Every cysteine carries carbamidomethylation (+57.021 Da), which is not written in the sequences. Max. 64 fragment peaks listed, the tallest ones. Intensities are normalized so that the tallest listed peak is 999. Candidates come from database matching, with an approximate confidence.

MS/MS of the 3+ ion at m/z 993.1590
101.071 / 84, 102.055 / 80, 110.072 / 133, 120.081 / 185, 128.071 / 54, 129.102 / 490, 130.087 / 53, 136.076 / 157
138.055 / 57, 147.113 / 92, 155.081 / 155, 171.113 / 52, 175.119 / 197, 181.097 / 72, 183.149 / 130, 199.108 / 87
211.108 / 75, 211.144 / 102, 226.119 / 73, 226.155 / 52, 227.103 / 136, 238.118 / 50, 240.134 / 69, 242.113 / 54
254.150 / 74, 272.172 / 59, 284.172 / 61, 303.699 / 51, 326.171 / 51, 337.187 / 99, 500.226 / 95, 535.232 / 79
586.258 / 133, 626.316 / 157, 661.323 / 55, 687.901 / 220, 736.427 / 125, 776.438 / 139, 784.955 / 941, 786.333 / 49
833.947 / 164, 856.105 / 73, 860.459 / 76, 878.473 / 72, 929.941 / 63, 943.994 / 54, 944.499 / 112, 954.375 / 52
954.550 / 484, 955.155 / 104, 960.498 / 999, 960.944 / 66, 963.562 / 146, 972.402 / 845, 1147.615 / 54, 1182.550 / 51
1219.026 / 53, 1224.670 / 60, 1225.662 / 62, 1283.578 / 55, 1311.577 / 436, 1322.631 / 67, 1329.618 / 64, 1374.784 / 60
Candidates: unidentified
Neutral mass: 2976.455 Da

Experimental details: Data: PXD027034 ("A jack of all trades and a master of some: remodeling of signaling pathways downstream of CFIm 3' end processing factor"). Sample source (organism): Homo sapiens. Sample conditions: material: cultured cells (cell line). The experiment used Q Exactive HF as its mass spectrometer.